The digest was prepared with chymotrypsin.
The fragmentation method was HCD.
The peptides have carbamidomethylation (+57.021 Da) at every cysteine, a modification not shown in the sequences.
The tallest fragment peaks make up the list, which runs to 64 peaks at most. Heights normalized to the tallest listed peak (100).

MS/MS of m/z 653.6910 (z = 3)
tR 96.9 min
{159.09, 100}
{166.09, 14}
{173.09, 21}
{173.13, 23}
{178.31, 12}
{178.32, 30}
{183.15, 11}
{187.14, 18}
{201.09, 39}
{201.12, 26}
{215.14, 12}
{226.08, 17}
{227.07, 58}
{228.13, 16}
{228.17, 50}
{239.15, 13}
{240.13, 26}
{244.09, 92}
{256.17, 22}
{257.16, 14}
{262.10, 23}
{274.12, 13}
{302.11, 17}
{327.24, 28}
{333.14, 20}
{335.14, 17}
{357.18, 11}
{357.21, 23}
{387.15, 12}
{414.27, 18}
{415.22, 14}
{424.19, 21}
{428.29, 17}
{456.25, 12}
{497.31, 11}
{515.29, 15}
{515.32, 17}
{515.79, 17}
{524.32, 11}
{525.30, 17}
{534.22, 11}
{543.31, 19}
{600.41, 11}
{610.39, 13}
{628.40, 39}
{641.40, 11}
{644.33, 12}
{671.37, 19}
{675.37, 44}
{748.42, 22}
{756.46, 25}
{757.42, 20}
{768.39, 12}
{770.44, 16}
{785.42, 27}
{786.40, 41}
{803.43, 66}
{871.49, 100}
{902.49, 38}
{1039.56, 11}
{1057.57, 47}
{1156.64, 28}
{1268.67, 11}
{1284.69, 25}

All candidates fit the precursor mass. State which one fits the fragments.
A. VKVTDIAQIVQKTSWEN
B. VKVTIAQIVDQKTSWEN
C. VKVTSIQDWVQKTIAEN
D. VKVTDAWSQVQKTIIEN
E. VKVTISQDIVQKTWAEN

C, sequence VKVTSIQDWVQKTIAEN.

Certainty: 0.99
Peak assignments:
159.09 → immonium W
173.09 → internal AE-CO
173.13 → internal VT-CO
187.14 → internal TI-CO
201.09 → internal AE
201.12 → internal VT
215.14 → internal TI
228.13 → internal VQ
228.17 → b2
244.09 → y2-H2O
257.16 → internal QK
262.10 → y2
274.12 → internal DW-CO
302.11 → internal DW
327.24 → b3
333.14 → y3
357.18 → internal IQD
414.27 → internal KTIA
415.22 → internal TIAE
428.29 → b4
497.31 → b5-H2O
515.32 → b5
600.41 → a6
610.39 → b6-H2O
628.40 → b6
675.37 → y6
748.42 → b13-H2O++
756.46 → b7
757.42 → b13++
785.42 → y7-H2O
786.40 → y7-NH3
803.43 → y7
871.49 → b8
902.49 → y8
1039.56 → b9-H2O
1057.57 → b9
1156.64 → b10
1284.69 → b11